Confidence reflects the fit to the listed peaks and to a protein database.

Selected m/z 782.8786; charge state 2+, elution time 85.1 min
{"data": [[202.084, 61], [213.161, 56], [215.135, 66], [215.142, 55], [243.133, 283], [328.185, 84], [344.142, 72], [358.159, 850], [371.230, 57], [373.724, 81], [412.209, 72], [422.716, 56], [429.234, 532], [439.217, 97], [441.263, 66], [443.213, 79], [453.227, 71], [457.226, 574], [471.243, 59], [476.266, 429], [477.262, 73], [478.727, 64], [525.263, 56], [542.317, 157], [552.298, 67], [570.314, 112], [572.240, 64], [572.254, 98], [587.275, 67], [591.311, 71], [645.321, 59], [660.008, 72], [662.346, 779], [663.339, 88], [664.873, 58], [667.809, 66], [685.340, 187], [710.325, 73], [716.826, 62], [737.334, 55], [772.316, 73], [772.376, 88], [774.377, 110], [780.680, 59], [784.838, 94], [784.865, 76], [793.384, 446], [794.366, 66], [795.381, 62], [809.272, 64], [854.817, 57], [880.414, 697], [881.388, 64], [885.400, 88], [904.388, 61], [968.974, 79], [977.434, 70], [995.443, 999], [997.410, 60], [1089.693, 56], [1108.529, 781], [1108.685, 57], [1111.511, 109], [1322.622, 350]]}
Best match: LEDVLDSMWGMLR - very high, 99%
PTMs: none | Molecular formula: C68H109N17O21S2 | Intensity explained: 75% | Backbone bonds with an ion: 8 of 12 | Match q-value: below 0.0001 | Taxon: Homo sapiens | Neutral mass: 1563.743 Da | Order not fixed by the main ion series: L1-E2, G10-R13
Fragment matches: 213.16 internal-VL | 215.14 a2 | 243.13 b2 | 328.19 internal-DVL | 344.14 internal-EDV | 358.16 b3 | 429.23 a4 | 439.22 b4-H2O | 443.21 internal-DVLD | 457.23 b4 | 476.27 y4 | 542.32 a5 | 552.30 b5-H2O | 570.31 b5 | 645.32 y5-NH3 | 662.35 y5 | 685.34 b6 | 772.38 b7 | 793.38 y6 | 880.41 y7 | 885.40 b8-H2O | 977.43 y8-H2O | 995.44 y8 | 1108.53 y9 | 1322.62 y11

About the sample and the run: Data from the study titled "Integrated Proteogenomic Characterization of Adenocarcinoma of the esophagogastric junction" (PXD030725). Taxonomy: Homo sapiens. Conditions of this sample: material: esophagogastric junction tissue. Proteins were subjected to digestion with trypsin. The experiment used autoflex as its mass spectrometer.